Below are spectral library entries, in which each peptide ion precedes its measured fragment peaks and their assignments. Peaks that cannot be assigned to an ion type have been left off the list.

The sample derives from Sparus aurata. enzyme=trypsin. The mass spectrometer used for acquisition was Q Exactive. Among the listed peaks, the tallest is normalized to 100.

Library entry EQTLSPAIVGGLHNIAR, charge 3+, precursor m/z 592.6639
(175.118,29)[y1+] (240.096,51)[b2-H2O+] (256.128,32)[int. SPA] (258.107,22)[b2+] (282.179,34)[int. PAI] (341.143,43)[b3-H2O+]
(369.211,22)[int. LSPA] (468.769,18)[y9++] (609.356,48)[y12++] (652.872,18)[y13++] (653.373,19)[y13++ M+1] (780.441,15)[y7+]
(837.463,100)[y8+] (936.532,79)[y9+] (1049.616,20)[y10+]
Match probability: 99%

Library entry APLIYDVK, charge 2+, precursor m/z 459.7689
(70.065,39)[immonium P] (72.081,49)[immonium V] (84.081,20)[immonium K-NH3] (86.097,100)[immonium L/I] (88.039,7)[immonium D] (129.102,30)[y1-H2O+]
(130.086,11)[y1-NH3+] (136.075,7)[immonium Y] (141.101,9)[a2+] (147.112,22)[y1+] (169.096,6)[b2+] (246.180,12)[y2+]
(424.248,4)[y7++] (524.269,3)[y4+] (637.352,4)[y5+] (750.433,4)[y6+]
Match probability: 99%